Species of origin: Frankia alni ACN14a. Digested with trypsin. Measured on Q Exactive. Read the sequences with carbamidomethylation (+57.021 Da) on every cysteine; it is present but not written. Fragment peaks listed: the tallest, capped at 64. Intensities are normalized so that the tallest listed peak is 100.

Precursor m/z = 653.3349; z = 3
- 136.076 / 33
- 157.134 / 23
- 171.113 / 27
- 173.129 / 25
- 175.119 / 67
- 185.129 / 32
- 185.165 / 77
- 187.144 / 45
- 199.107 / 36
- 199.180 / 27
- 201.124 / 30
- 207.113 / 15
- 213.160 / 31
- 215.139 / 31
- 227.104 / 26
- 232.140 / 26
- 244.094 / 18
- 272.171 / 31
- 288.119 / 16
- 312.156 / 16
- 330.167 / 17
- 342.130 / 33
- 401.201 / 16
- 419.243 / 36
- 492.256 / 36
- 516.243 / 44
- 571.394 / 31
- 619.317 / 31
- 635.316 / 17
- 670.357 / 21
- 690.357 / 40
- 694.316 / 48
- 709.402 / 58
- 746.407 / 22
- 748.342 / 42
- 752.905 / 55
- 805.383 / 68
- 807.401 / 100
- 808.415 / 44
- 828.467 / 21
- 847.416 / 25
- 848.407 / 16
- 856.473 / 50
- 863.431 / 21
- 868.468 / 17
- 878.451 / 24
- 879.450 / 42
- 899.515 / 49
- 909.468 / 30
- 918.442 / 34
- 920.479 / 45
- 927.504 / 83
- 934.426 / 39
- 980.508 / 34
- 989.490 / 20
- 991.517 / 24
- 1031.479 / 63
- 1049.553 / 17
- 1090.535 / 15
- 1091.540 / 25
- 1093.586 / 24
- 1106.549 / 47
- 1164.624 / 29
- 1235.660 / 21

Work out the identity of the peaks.
175.119 y1 +R, 419.243 y3 +PF, 619.317 y5 +AE, 690.357 y6 +A, 805.383 y7 +D, 934.426 y8 +E, 1031.479 y9 +P, 516.243 y9++, 171.113 b2 +AV, 709.402 b7, 856.473 b8 +F, 927.504 b9 +A, 828.467 a8, 899.515 a9, 342.130 int. PED

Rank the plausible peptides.
AVVRDPAFAPEDAAEPFR
Confidence: fairly high
Apparently also in the isolation window: IVNEPTAAALAYGLDKGEK/3 at m/z 654.02, with 213.160 b2, 746.407 y7, 909.468 y8, 980.508 y9, 1093.586 y10, 1164.624 y11, 1235.660 y12